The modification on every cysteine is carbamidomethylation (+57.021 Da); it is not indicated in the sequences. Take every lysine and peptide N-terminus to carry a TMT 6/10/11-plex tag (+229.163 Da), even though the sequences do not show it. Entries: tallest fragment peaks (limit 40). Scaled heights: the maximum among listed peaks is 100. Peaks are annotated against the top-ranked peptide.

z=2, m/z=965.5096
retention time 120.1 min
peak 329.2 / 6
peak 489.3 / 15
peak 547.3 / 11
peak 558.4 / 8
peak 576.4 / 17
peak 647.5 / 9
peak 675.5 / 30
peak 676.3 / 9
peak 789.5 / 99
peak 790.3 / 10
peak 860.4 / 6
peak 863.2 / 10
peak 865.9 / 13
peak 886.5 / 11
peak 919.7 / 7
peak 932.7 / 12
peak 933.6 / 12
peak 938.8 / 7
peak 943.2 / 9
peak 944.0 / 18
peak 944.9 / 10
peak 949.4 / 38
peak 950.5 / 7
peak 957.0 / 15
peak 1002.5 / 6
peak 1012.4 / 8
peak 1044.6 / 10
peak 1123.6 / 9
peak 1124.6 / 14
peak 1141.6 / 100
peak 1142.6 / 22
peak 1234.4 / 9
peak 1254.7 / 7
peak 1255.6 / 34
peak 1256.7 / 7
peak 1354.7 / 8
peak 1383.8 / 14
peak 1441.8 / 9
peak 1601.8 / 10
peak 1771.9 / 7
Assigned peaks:
m/z 547.3: y4
m/z 676.3: y5 +E
m/z 789.5: y6 +I
m/z 860.4: y7 +A
m/z 1044.6: y9 +PS
m/z 1141.6: y10 +P
m/z 1255.6: y11 +N
m/z 1354.7: y12 +V
m/z 1441.8: y13 +S
m/z 1601.8: y14 +C
m/z 329.2: b1 +V
m/z 489.3: b2 +C
m/z 576.4: b3 +S
m/z 675.5: b4 +V
m/z 886.5: b6 +NP
m/z 1254.7: b10
m/z 1383.8: b11 +E
m/z 558.4: b3-H2O
m/z 647.5: a4
m/z 1123.6: b9-H2O or y10-H2O
m/z 1124.6: b9-NH3 or y10-NH3
m/z 790.3: y6 M+1
m/z 1142.6: y10 M+1
m/z 1256.7: y11 M+1
Sequence: VCSVNPPSAIEMQLR
Estimated confidence: very high, 99%
Modified residues: only the fixed ones | Molecular formula: C79[13C]4H141N22[15N]O25S2 | Precursor error: +1.6 ppm | Share of listed intensity explained: 72% | Bonds covered: 10 of 14 | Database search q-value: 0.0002 | Protein match: Protein ITPRID2 (ITPRID2, P28290) | Position in protein: 900-914 | Taxon: Homo sapiens | Precursor neutral mass: 1929.005 Da

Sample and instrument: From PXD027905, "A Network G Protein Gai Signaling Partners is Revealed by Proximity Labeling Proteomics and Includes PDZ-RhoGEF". The sample was prepared from Homo sapiens. Digestion enzyme: trypsin. Instrument: Orbitrap Fusion; fragmentation: CID. MS2 resolution: low (0.5 m/z tolerance).